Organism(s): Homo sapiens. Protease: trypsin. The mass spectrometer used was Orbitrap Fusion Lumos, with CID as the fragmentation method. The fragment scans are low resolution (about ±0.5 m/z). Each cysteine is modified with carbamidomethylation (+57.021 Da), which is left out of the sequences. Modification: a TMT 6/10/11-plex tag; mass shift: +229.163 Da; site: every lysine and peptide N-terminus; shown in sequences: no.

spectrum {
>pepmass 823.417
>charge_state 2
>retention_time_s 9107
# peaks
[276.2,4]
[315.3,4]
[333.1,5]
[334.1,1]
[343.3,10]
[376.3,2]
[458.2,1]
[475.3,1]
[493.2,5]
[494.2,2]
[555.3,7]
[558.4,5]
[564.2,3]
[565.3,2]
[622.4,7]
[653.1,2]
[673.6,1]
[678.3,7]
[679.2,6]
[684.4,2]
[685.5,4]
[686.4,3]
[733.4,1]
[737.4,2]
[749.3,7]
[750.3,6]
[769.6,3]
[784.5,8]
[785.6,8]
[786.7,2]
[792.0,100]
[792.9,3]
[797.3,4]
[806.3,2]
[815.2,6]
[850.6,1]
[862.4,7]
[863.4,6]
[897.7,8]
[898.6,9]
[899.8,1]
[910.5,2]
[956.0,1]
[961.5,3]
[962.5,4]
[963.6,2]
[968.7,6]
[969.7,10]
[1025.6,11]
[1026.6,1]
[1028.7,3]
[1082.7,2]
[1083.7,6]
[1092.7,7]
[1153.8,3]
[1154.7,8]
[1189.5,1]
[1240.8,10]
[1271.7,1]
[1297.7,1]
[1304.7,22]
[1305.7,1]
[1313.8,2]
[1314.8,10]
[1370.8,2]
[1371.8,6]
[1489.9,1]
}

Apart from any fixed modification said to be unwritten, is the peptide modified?
Negative.

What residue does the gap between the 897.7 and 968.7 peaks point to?
Here the gap is 71.0, a match for alanine (A) with its residue mass of 71.0.

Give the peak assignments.
y2+ at 276.2, y3+ at 333.1, y4+ at 493.2, y5+ at 564.2, y6+ at 678.3, y7+ at 749.3, y8+ at 862.4, y9+ at 961.5, b5+ at 685.5, b6+ at 784.5, b7+ at 897.7, b8+ at 968.7, b9+ at 1082.7, b10+ at 1153.8, b11+ at 1313.8, b12+ at 1370.8, y3-H2O+ at 315.3, b4-NH3+ at 555.3, y4+ 13C at 494.2, y5+ 13C at 565.3

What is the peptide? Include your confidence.
DLGGIVLANACGPC
Confidence in the match: high, 99%
Runners-up: n/a

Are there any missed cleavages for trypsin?
No.

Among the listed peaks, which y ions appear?
y2, y3, y4, y5, y6, y7, y8 and y9.

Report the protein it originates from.
Aconitate hydratase, mitochondrial (ACO2, Q99798), residues 438 to 451.

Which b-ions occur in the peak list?
b5, b6, b7, b8, b9, b10, b11 and b12.